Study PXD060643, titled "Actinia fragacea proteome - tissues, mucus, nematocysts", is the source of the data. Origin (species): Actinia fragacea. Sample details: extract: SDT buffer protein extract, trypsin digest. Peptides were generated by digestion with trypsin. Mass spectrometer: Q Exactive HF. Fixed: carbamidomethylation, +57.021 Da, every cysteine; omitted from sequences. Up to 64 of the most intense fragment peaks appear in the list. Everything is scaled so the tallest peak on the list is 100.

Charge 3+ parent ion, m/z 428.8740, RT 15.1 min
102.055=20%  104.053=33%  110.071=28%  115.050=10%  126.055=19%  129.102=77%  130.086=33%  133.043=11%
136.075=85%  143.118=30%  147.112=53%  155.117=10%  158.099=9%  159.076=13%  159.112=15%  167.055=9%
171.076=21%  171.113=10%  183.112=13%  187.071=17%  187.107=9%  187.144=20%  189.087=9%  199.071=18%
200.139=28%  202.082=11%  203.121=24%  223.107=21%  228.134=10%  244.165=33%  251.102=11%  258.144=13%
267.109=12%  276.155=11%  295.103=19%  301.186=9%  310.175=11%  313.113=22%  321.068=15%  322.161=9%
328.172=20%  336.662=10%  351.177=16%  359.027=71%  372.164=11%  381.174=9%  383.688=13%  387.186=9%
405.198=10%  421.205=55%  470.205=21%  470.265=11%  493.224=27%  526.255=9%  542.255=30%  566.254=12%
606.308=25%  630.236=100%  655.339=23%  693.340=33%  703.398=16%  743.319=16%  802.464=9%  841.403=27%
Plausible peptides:
1. ESNIGELHEEK [99%]
Formula: C53H85N15O22
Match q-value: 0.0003
Neutral mass: 1283.600 Da
Residues whose order the peaks leave open: E1-I4, G5-E6
Annotation: [(102.055, "a1"), (110.071, "imm. H"), (129.102, "y1-H2O"), (130.086, "y1-NH3"), (147.112, "y1"), (189.087, "a2"), (199.071, "b2-H2O"), (258.144, "y2-H2O"), (276.155, "y2"), (313.113, "b3-H2O"), (328.172, "y5²⁺"), (383.688, "y6-H2O²⁺"), (387.186, "y3-H2O"), (405.198, "y3"), (421.205, "y7²⁺"), (526.255, "y9-NH3²⁺"), (542.255, "y4"), (655.339, "y5"), (841.403, "y7")]